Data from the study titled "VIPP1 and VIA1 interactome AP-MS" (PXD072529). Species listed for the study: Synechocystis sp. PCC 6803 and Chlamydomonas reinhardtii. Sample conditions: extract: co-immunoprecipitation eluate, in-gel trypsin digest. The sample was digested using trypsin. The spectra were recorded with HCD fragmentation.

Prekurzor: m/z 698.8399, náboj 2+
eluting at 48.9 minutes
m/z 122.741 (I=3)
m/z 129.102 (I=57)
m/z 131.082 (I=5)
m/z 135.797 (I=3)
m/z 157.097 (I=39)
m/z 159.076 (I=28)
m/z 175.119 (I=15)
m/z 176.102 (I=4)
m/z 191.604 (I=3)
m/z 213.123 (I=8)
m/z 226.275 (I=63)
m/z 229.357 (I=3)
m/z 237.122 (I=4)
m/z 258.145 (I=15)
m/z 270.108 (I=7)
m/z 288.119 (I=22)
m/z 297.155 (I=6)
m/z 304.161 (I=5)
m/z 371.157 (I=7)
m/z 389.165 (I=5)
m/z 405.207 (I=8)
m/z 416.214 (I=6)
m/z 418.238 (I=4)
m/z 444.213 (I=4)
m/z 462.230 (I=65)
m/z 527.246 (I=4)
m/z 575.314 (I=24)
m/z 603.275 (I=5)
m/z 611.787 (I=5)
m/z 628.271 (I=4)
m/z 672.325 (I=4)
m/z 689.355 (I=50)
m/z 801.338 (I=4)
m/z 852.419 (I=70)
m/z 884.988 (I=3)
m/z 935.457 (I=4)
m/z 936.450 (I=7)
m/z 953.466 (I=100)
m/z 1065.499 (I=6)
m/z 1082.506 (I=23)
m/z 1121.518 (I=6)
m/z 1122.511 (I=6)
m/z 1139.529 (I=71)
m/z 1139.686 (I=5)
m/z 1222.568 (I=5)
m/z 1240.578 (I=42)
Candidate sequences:
- GVTGETYNIGTER	0.99
Modified residues: none | Elemental formula: C58H93N17O23 | Calculated monoisotopic mass: 1395.6630 Da | Precursor error: +1.6 ppm | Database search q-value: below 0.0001 | Protein's organism: Chlamydomonas reinhardtii | Neutral mass: 1395.665 Da
Fragment ions: 175.119 = y1, 304.161 = y2, 405.207 = y3, 462.230 = y4, 575.314 = y5, 689.355 = y6, 852.419 = y7, 953.466 = y8, 1082.506 = y9, 1139.529 = y10, 1240.578 = y11, 157.097 = b2, 258.145 = b3, 444.213 = b5, 1222.568 = b12, 672.325 = y6-NH3, 936.450 = y8-NH3, 1121.518 = y10-H2O, 1122.511 = y10-NH3, 611.787 = y11-H2O^2+, 297.155 = b4-H2O, 527.246 = b6-H2O, 129.102 = a2, 416.214 = a5, 131.082 = int(TG-CO), 159.076 = int(TG), 270.108 = int(TGE-H2O), 288.119 = int(TGE), 389.165 = int(TGET)